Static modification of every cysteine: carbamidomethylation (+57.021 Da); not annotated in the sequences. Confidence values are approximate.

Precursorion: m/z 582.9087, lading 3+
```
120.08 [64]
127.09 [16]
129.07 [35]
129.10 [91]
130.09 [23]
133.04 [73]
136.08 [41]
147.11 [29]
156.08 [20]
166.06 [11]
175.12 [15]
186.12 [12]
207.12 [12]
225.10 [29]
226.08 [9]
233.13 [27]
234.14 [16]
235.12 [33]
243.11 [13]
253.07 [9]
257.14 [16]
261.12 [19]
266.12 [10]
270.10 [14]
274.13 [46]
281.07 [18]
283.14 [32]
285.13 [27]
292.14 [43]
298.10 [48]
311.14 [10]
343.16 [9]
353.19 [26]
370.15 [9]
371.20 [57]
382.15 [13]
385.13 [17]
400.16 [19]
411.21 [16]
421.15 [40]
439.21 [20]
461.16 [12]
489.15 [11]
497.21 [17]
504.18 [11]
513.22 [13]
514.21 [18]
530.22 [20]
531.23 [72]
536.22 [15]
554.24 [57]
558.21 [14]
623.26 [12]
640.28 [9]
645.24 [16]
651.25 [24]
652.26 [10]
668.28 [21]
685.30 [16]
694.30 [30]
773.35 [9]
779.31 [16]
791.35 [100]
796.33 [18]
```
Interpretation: GPHFDNQCPYCHSK
ID confidence: 99%
Could also be: n/a
Formula: C74H103N23O23S2
Calculated mass: 1745.7039 Da
Precursor error: +0.2 ppm
Share of listed intensity explained: 80%
Cleavages seen: 11 of 13
Organism: Proteus mirabilis
Residues the ladder does not order: G1-H3
Interpreted peaks:
147.11,y1
234.14,y2
371.20,y3
531.23,y4
266.12,y4^2
694.30,y5
791.35,y6
292.14,b3
439.21,b4
554.24,b5
668.28,b6
796.33,b7
129.10,y1-H2O
130.09,y1-NH3
353.19,y3-H2O
513.22,y4-H2O
514.21,y4-NH3
773.35,y6-H2O
274.13,b3-H2O
536.22,b5-H2O
651.25,b6-NH3
779.31,b7-NH3
127.09,a2
411.21,a4
640.28,a6
207.12,int PH-CO
225.10,int HS
233.13,int PY-CO
235.12,int PH
243.11,int NQ
257.14,int HF-CO
261.12,int PY
270.10,int CH-CO
285.13,int HF
298.10,int CH
385.13,int CHS
400.16,int HFD
461.16,int YCH
497.21,int PHFD
558.21,int PYCH
645.24,int PYCHS
120.08,imm(F)
133.04,imm(C(cam))
136.08,imm(Y)

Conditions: The study's record names Candida albicans and Proteus mirabilis HI4320. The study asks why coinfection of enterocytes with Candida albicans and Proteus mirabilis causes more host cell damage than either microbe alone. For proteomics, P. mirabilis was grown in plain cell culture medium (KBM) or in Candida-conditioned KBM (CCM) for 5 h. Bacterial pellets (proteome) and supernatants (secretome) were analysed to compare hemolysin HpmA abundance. The proteins underwent trypsin digestion. Source instrument: Q Exactive HF.